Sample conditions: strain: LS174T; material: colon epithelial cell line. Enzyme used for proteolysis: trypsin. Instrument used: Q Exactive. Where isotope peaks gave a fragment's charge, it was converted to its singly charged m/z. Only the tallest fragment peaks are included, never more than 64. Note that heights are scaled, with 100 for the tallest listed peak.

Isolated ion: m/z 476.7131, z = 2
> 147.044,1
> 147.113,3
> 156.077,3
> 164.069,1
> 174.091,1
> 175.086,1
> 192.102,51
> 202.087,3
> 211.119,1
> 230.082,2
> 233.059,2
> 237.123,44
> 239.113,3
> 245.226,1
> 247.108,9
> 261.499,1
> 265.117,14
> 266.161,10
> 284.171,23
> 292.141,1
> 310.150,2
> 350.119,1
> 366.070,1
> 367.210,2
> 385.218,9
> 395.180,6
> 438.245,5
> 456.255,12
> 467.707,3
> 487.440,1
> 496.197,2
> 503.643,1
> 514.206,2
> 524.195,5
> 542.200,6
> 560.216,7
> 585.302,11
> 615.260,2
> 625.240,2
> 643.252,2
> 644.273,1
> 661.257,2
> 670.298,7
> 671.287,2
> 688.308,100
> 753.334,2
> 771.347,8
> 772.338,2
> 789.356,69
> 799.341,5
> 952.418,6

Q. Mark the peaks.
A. {"147.113": "y1 +K", "284.171": "y2 +H", "385.218": "y3 +T", "456.255": "y4 +A", "585.302": "y5 +E", "688.308": "y6 +C", "789.356": "y7 +T", "395.180": "y7++", "265.117": "b2 +YT", "266.161": "y2-H2O", "367.210": "y3-H2O", "438.245": "y4-H2O", "670.298": "y6-H2O", "771.347": "y7-H2O", "247.108": "b2-H2O", "350.119": "b3-H2O", "237.123": "a2", "467.707": "p-H2O++", "952.418": "p", "211.119": "internal-TH-CO", "233.059": "internal-CE", "239.113": "internal-TH", "292.141": "internal-ATH-H2O", "310.150": "internal-ATH"}

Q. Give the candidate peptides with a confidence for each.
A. YTCEATHK, 99%